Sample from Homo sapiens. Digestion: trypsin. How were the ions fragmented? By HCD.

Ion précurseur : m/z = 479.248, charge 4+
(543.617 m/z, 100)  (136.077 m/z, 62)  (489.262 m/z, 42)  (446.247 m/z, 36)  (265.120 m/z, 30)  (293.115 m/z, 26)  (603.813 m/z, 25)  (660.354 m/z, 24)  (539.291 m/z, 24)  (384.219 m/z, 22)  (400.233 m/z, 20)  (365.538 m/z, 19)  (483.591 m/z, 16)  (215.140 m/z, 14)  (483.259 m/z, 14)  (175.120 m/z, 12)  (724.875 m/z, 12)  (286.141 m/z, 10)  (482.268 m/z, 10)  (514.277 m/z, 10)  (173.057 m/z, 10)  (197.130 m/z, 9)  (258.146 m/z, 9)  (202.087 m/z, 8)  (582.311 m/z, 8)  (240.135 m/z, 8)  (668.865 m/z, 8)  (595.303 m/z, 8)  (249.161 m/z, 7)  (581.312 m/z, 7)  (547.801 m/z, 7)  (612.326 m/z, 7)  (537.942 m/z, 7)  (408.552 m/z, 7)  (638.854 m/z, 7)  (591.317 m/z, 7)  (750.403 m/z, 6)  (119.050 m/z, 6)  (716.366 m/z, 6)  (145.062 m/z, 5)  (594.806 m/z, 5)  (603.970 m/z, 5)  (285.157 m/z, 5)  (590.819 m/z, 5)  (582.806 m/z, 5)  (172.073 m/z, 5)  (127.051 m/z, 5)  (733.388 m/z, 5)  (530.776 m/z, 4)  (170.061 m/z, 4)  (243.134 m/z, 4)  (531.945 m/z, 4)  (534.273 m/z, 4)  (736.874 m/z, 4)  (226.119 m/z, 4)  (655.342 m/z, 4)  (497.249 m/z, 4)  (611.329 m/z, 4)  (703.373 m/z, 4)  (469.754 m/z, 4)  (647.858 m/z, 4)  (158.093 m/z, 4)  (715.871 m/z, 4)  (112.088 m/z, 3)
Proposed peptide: N[+0.9840]GLYEIENGRPRNPAGR [high]
Modified residues: deamidation on N1
Chemical formula: C80H128N28O27
Theoretical neutral mass: 1912.9504 Da
Backbone bonds with an ion: 11 of 16
Taxon: Homo sapiens
Explained peaks:
- y1, 175.120
- y4, 400.233
- y5, 514.277
- y7++, 384.219
- y10++, 547.801
- y10+++, 365.538
- y11++, 612.326
- y11+++, 408.552
- y12++, 668.865
- y12+++, 446.247
- y13++, 733.388
- y13+++, 489.262
- y14+++, 543.617
- y15+++, 581.312
- b2, 173.057
- b3, 286.141
- b14+++, 537.942
- y1-NH3, 158.093
- y5-NH3, 497.249
- y7-NH3, 750.403
- y9-NH3++, 482.268
- y10-NH3++, 539.291
- y11-NH3++, 603.813
- y12-NH3++, 660.354
- y13-NH3++, 724.875
- a2, 145.062
- a3, 258.146
- int NG, 172.073
- int EI-CO, 215.140
- int PAG, 226.119
- int EI, 243.134
- int YE-CO, 265.120
- int YE, 293.115
- R-NH3 immonium, 112.088
- Y immonium, 136.077